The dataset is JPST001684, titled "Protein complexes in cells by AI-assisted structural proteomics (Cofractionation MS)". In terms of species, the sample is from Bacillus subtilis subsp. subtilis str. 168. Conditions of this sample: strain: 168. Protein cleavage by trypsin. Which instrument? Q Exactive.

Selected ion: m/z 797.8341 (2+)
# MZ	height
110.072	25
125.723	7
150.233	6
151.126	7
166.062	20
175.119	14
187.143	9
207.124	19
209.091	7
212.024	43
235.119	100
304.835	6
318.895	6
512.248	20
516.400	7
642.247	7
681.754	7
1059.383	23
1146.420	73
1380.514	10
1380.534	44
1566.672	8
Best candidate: LTPHSSDDDDSSYR
Match probability: 90%
Theoretical neutral mass: 1593.6543 Da | Error: -0.4 ppm | Intensity explained: 72% | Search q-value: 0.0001 | Source protein: 2-oxoisovalerate dehydrogenase subunit alpha (bfmBAA, P37940) | Residues whose order the peaks leave open: L1-T2, S6-D10, S11-Y13
Identified fragments:
- 110.072: imm. H
- 175.119: y1
- 187.143: a2
- 207.124: PH-CO internal
- 235.119: PH internal
- 512.248: y4
- 642.247: y11 2+
- 1059.383: y9
- 1146.420: y10
- 1380.534: y12